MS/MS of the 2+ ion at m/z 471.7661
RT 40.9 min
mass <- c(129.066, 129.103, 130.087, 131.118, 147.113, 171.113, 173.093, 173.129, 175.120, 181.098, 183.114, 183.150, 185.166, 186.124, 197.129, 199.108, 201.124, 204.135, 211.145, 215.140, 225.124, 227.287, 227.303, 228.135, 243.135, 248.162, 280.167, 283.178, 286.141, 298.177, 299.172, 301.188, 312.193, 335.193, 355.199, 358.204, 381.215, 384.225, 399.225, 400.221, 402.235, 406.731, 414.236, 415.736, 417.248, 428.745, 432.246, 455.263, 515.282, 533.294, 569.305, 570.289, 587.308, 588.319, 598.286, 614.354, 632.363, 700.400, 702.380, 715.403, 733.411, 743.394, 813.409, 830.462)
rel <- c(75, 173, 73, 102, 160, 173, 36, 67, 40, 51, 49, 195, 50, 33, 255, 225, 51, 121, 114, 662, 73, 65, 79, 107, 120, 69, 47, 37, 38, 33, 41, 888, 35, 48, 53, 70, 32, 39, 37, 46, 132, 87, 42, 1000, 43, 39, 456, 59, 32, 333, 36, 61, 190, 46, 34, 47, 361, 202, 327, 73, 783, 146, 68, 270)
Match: EILNATPGK
Confidence: 99%
Elemental formula: C41H71N11O14 | Theoretical neutral mass: 941.5182 Da | Precursor error: -0.6 ppm | Share of listed intensity explained: 32% | Backbone bonds with an ion: 5 of 8 | Neutral mass: 941.518 Da
Interpreted peaks: 147.113 -> y1, 204.135 -> y2, 301.188 -> y3, 402.235 -> y4, 700.400 -> y7, 243.135 -> b2, 129.103 -> y1-H2O, 130.087 -> y1-NH3, 186.124 -> y2-H2O, 283.178 -> y3-H2O, 384.225 -> y4-H2O, 455.263 -> y5-H2O, 228.135 -> y5-H2O++, 569.305 -> y6-H2O, 570.289 -> y6-NH3, 225.124 -> b2-H2O, 215.140 -> a2, 299.172 -> internal LNA, 400.221 -> internal LNAT

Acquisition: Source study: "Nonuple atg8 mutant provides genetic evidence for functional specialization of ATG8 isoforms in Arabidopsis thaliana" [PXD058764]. The sample under study is from Arabidopsis thaliana. Seedlings in ½ MS or nitrogen-free ½ MS overnight, 50 µM biotin 1 h; streptavidin pull-down, on-bead trypsin digestion; nanoLC C18 120 min gradient, Orbitrap Exploris 480 DDA with FAIMS (CV −45/−60/−75 V). Sample details: strain: Col-0; material: seedlings, 7-day-old; extract: streptavidin pull-down of biotinylated proteins, on-bead trypsin digest. Proteins were digested with trypsin. Fragmentation by HCD; spectra measured on Orbitrap Exploris 480.